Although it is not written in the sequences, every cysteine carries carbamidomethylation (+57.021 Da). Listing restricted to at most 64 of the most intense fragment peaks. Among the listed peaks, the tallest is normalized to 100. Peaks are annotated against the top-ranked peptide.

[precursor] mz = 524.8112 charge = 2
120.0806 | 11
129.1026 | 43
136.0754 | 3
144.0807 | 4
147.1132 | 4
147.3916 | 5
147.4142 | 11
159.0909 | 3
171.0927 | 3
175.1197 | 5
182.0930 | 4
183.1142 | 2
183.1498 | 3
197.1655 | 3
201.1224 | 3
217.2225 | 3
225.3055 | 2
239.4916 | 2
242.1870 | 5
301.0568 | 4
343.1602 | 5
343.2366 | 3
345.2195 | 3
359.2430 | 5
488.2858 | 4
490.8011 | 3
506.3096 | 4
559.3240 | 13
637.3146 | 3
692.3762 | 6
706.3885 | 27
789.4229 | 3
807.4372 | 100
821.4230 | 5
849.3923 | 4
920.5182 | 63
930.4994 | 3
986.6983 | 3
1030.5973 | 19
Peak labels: 175.1197: y1; 359.2430: y3; 488.2858: y4; 559.3240: y5; 706.3885: y6; 807.4372: y7; 920.5182: y8; 242.1870: b2; 343.2366: b3; 789.4229: y7-H2O; 120.0806: imm(F)
First choice: KLTFAEIAR
Confidence: very strong, 99%
Modified residues: none | Elemental formula: C48H81N13O13 | Error: +0.2 ppm | Matched intensity: 60% | From protein: 26S proteasome non-ATPase regulatory subunit 13 (LOC118280467, A0A2H1VPB4) | Position in protein: 299-307 | Taxon: Spodoptera frugiperda | Precursor neutral mass: 1047.608 Da | Stretches of unproven order: I7-A8

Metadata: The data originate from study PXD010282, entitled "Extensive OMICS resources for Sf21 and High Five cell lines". The study covers Spodoptera frugiperda and Trichoplusia ni. Experimental condition: strain: High Five; material: cells; extract: tryptic peptides, high pH reversed-phase prefractionated; method: MaxQuant Andromeda peak list, HCD FTMS. The digestion used trypsin. Where isotope peaks gave a fragment's charge, it was converted to its singly charged m/z.